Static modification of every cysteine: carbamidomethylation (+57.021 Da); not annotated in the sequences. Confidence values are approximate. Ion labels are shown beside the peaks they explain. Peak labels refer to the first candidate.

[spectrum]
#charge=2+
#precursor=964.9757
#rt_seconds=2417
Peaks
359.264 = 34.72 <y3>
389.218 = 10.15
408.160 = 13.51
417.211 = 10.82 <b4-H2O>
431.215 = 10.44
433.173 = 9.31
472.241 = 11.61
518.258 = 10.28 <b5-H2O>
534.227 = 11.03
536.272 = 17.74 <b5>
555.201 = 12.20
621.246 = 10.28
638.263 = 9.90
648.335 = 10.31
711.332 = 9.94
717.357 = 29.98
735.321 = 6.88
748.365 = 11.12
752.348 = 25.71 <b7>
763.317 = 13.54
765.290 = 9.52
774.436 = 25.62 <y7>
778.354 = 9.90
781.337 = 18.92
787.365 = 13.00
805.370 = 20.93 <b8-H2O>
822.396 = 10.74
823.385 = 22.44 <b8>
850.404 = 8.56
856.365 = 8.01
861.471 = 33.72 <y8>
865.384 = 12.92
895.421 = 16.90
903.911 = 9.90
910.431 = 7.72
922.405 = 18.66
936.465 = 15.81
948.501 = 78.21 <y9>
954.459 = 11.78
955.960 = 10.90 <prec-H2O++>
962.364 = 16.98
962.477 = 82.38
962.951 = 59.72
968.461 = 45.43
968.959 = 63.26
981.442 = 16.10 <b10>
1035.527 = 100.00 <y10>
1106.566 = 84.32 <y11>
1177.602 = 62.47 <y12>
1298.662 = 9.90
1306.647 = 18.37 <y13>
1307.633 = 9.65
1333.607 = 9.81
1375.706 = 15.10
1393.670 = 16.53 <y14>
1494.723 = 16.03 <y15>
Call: LSSFTSEAASSSDNSVLVK (99%)
Monoisotopic mass: 1927.9375 Da
Mass error: -0.3 ppm
Matched intensity: 48%
Cleavages seen: 10 of 18
Order not shown by the fragments: L1-F4, D13-V16, L17-K19

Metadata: Sample species: Arabidopsis thaliana. Experimental condition: extract: IgG bead affinity purification, in-gel tryptic digest. Peptides were produced with trypsin as the protease. Spectrometer: maXis.